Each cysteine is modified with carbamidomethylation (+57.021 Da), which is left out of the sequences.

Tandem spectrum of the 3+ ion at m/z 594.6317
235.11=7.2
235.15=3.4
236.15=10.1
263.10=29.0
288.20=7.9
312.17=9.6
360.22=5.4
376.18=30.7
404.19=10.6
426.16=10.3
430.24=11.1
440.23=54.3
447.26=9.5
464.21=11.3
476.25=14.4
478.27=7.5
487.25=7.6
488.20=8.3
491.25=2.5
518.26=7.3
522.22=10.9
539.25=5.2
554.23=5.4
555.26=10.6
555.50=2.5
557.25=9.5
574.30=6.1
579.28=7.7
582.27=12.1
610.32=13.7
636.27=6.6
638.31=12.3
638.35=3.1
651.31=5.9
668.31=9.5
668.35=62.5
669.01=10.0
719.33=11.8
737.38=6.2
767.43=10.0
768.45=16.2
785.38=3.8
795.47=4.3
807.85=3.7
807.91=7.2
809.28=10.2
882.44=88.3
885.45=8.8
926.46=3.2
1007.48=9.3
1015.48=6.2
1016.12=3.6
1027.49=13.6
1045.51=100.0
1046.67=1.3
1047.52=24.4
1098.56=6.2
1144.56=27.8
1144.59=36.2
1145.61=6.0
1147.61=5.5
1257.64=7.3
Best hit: [Gln->pyro-Glu]-QQGEVIVGAQCGNAVLR (70%)
Measured neutral mass: 1780.873 Da
Fragment matches:
| m/z | ion |
|---|---|
| 288.20 | y2 +LR |
| 1045.51 | y10 |
| 1144.59 | y11 +V |
| 426.16 | b4 |
| 638.31 | b6 +VI |
| 737.38 | b7 +V |

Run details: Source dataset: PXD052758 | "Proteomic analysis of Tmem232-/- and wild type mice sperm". Source species: Mus musculus. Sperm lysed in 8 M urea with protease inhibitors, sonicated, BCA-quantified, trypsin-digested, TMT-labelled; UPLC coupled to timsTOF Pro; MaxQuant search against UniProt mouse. Recorded for this sample: material: sperm from caudal epididymis; time: 8 weeks old; multiplexed genotypes: Tmem232 knockout and wild type. Digest: trypsin. Instrument | timsTOF Pro. Fragments with a clear isotope pattern were recalculated as singly charged ions.